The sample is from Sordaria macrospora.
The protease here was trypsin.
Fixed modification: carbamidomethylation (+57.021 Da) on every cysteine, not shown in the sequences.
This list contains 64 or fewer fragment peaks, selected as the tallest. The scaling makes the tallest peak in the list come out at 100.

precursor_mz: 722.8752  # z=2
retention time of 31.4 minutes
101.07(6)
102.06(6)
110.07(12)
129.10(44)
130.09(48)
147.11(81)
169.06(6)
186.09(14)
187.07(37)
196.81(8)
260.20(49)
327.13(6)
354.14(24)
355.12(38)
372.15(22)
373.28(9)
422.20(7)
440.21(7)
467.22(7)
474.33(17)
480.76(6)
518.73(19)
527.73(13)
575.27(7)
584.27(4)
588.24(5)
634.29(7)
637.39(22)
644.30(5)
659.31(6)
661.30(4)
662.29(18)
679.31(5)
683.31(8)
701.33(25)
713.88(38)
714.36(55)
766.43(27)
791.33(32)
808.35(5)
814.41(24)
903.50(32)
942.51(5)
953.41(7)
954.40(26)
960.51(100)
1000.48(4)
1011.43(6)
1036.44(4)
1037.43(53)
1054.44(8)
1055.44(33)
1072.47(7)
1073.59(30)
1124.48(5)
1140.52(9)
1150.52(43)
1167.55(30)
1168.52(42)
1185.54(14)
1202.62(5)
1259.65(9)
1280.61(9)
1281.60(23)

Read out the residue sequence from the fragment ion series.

Precursor neutral mass is 1443.736 Da (m/z 722.8752, charge state 2+).

Reading from the C-terminal end, the y series starts at water plus a proton (19.018):
y1 147.11: +128.09 = K
y2 260.20: +113.09 = L/I
y3 373.28: +113.08 = L/I
y4 474.33: +101.05 = T
y5 637.39: +163.06 = Y
y6 766.43: +129.04 = E
y7 903.50: +137.07 = H
y8 960.51: +57.01 = G
y9 1073.59: +113.08 = L/I
y? 1259.65: +186.06 = possibly W, or A + D, or E + G
Intact peptide (MH+) less the final y ion: 185.09 = possibly A + N, or G + Q

b series read N-terminus first; origin at a proton (1.007):
b2 186.09: +185.08 = possibly A + N, or G + Q
b? 372.15: +186.06 = possibly W, or A + D, or E + G
b? 679.31: +307.16 = residues not identified by this step
b? 808.35: +129.04 = E
b? 1072.47: +264.12 = possibly T + Y
b? 1185.54: +113.07 = L/I
From the last b ion to the whole peptide (MH+, less water): 241.19 = possibly K + L/I

Together the steps give <185.08><186.06>LGHEYTLLK, with each open stretch written as its mass. L is written for L/I.

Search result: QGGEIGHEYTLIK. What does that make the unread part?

Gap 185.08 -> QG (185.080)
Gap 186.06 -> GE (186.064)
The whole peptide comes to 1443.736 Da, against 1443.736 measured.

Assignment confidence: 99%
Matched peaks:
* 101.07 = a1
* 102.06 = E immonium
* 110.07 = H immonium
* 129.10 = y1-H2O
* 130.09 = y1-NH3
* 147.11 = y1
* 169.06 = b2-NH3
* 186.09 = b2
* 187.07 = int(GE)
* 260.20 = y2
* 354.14 = b4-H2O
* 355.12 = b4-NH3
* 372.15 = b4
* 373.28 = y3
* 467.22 = b5-H2O
* 474.33 = y4
* 480.76 = y8++
* 527.73 = b10-H2O++
* 584.27 = b11-H2O++
* 637.39 = y5
* 661.30 = b7-H2O
* 662.29 = b7-NH3
* 679.31 = b7
* 713.88 = prec-H2O++
* 714.36 = prec-NH3++
* 766.43 = y6
* 791.33 = b8-NH3
* 808.35 = b8
* 903.50 = y7
* 942.51 = y8-H2O
* 953.41 = b9-H2O
* 954.40 = b9-NH3
* 960.51 = y8
* 1054.44 = b10-H2O
* 1055.44 = b10-NH3
* 1072.47 = b10
* 1073.59 = y9
* 1167.55 = b11-H2O
* 1168.52 = b11-NH3
* 1185.54 = b11
* 1259.65 = y11
* 1280.61 = b12-H2O
* 1281.60 = b12-NH3